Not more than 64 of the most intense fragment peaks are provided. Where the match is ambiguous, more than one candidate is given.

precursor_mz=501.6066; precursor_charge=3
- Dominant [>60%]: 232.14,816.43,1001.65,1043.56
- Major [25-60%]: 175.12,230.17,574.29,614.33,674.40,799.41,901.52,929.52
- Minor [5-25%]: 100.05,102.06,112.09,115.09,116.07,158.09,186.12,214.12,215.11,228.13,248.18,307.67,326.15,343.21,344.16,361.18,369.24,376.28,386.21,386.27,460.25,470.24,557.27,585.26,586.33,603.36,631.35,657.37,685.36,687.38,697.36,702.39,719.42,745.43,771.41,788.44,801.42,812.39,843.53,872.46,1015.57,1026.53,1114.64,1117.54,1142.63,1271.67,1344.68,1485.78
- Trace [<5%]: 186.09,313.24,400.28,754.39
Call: (+229.16)-RMNANINVEGR - very high, 99%
Elemental formula: C58[13C]4H108N21[15N]O19S | Calculated mass: 1501.7986 Da | Precursor mass error: -0.4 ppm | Explained intensity: 78% | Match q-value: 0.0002 | From protein: UDP-N-acetylglucosamine 1-carboxyvinyltransferase 1 (murA1, Q931H5) | Residues: 343-353 | Organism: Staphylococcus aureus | Residues the ladder does not order: M2-N3
Peak identities: y1 +R at 175.12, y2 +G at 232.14, y3 +E at 361.18, y4 +V at 460.25, y5 +N at 574.29, y6 +I at 687.38, y7 +N at 801.42, y8 +A at 872.46, y10 +MN at 1117.54, b1 +(+229.16)-R at 386.27, b3 +MN at 631.35, b4 +A at 702.39, b5 +N at 816.43, b6 +I at 929.52, b7 +N at 1043.56, b8 +V at 1142.63, b9 +E at 1271.67, y1-17 at 158.09, y2-17 at 215.11, y3-17 at 344.16, y5-17 at 557.27, b3-17 at 614.33, b3-17^2 at 307.67, b4-17 at 685.36, b5-17 at 799.41, b7-17 at 1026.53, a3 at 603.36, a4 at 674.40, a5 at 788.44, a6 at 901.52, a7 at 1015.57, a8 at 1114.64, NA internal at 186.09, NV-28 internal at 186.12, NV internal at 214.12, NI internal at 228.13, imm. E at 102.06, imm. R-17 at 112.09, cleaved tag at 230.17

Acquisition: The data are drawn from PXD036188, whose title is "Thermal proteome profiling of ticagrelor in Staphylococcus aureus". Species: Staphylococcus aureus. Two-dimensional thermal proteome profiling (temperature and ticagrelor concentration) was used to find proteins whose stability or abundance changes when Staphylococcus aureus lysate or live cells are exposed to the antiplatelet drug ticagrelor. This was part of a study of drug combinations in Gram-positive bacteria, where ticagrelor synergised with cationic antibiotics. Recorded for this sample: tmt mix: ticagrelor doses and temperatures (2D thermal proteome profiling). The digesting enzyme was trypsin. The experiment used Q Exactive as its mass spectrometer.